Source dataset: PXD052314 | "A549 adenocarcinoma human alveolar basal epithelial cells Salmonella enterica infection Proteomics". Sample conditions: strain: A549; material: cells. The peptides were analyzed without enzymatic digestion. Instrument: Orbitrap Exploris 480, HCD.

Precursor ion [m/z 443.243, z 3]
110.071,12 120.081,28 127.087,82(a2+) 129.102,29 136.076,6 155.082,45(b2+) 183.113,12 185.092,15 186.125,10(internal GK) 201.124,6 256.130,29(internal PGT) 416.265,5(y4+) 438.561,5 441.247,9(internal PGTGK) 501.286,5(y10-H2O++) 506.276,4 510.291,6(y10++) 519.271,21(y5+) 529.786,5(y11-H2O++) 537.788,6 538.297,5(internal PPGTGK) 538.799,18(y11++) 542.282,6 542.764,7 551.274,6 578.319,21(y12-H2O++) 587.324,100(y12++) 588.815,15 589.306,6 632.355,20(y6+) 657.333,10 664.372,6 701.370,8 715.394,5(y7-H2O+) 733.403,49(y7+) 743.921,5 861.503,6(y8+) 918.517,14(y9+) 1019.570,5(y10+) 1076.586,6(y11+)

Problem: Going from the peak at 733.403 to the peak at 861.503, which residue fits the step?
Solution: The gap amounts to 128.100; the matching residue is lysine (K) at residue mass 128.095.

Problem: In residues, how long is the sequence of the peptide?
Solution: Its length is 14 residues.

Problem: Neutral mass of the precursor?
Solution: Mass (neutral) 1326.707 Da, computed as (m/z − 1.00728) × 3.

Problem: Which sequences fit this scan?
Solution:
#1 GPPGTGKTLCARAV, probability 0.99

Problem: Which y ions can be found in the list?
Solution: y4, y5, y6, y7, y8, y9, y10, y11 and y12.

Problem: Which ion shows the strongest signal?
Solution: m/z: 587.324 | Ion: y12++ | Description: the last 12 residues (PGTGKTLCARAV), charge 2+

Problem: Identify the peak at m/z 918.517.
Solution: At m/z 918.517 the ion is y9+, which denotes the last 9 residues (GKTLCARAV), charge 1+.

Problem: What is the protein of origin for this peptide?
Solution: 26S proteasome regulatory subunit 7 (PSMC2, P35998, Homo sapiens), residues 216 to 229.